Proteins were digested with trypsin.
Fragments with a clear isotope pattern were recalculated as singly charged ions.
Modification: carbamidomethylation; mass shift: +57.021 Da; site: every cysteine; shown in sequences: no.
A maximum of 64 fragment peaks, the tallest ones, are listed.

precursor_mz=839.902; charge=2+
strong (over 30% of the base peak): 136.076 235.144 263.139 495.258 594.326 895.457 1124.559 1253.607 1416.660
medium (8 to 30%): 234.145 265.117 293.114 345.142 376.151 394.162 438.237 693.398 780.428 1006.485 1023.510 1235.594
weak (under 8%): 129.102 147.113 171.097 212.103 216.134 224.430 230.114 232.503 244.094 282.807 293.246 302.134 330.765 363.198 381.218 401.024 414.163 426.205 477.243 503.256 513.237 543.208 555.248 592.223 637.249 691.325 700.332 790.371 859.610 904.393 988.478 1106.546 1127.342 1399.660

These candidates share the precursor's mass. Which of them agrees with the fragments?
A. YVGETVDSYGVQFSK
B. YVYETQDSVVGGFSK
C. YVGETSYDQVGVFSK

Pick B, YVYETQDSVVGGFSK. b and y ions with a match: 5 for A, 16 for B and 5 for C.

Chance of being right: 99%
Marked peaks: {"y1 +K": 147.113, "y2 +S": 234.145, "y3 +F": 381.218, "y4 +G": 438.237, "y5 +G": 495.258, "y6 +V": 594.326, "y7 +V": 693.398, "y8 +S": 780.428, "y9 +D": 895.457, "y10 +Q": 1023.510, "y11 +T": 1124.559, "y12 +E": 1253.607, "y13 +Y": 1416.660, "b2 +YV": 263.139, "b3 +Y": 426.205, "b4 +E": 555.248, "y1-H2O": 129.102, "y2-H2O": 216.134, "y5-H2O": 477.243, "y10-NH3": 1006.485, "y10-H2O 2+": 503.256, "y11-H2O": 1106.546, "y12-H2O": 1235.594, "y13-NH3": 1399.660, "y13-NH3 2+": 700.332, "a2": 235.144, "internal-TQ-H2O": 212.103, "internal-TQ": 230.114, "internal-QD": 244.094, "internal-YE-CO": 265.117, "internal-YE": 293.114, "internal-DSV": 302.134, "internal-TQD": 345.142, "internal-YET-H2O": 376.151, "internal-YET": 394.162, "Imm-Y": 136.076}